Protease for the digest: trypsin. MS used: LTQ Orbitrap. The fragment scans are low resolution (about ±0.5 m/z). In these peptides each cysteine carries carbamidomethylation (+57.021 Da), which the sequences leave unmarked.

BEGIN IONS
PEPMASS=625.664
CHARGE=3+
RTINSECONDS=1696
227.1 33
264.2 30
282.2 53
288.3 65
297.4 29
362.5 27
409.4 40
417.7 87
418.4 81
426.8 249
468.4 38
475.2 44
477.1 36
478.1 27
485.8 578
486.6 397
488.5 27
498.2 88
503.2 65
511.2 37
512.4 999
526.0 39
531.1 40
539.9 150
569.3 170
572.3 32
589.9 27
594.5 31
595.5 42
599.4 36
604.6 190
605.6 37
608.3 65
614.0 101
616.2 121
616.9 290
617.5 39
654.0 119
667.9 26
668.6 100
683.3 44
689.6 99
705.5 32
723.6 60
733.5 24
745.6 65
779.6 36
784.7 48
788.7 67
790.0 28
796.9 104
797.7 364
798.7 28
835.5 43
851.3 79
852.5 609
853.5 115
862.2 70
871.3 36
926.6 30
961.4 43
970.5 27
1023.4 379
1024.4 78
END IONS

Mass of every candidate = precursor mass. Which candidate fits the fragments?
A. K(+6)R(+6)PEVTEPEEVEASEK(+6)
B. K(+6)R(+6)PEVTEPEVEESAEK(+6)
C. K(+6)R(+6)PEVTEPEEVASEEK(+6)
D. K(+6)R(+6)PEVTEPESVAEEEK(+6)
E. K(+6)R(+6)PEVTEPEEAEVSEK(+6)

C, sequence K(+6)R(+6)PEVTEPEEVASEEK(+6). The b and y ions that match come to 19 for A, 17 for B, 21 for C, 16 for D and 18 for E.

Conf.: 99%
Marked peaks: 282.2 = y2 +EK(+6) | 498.2 = y4 +SE | 569.3 = y5 +A | 926.6 = y8 +EEV | 1023.4 = y9 +P | 512.4 = y9++ | 790.0 = y14++ | 297.4 = b2 +K(+6)R(+6) | 852.5 = b7 | 426.8 = b7++ | 539.9 = b9++ +PE | 604.6 = b10++ +E | 654.0 = b11++ +V | 689.6 = b12++ +A | 797.7 = b14++ +SE | 264.2 = y2-H2O | 705.5 = b6-H2O | 835.5 = b7-NH3 | 668.6 = y6 or y12-NH3++ | 853.5 = b7 13C | 1024.4 = y9 13C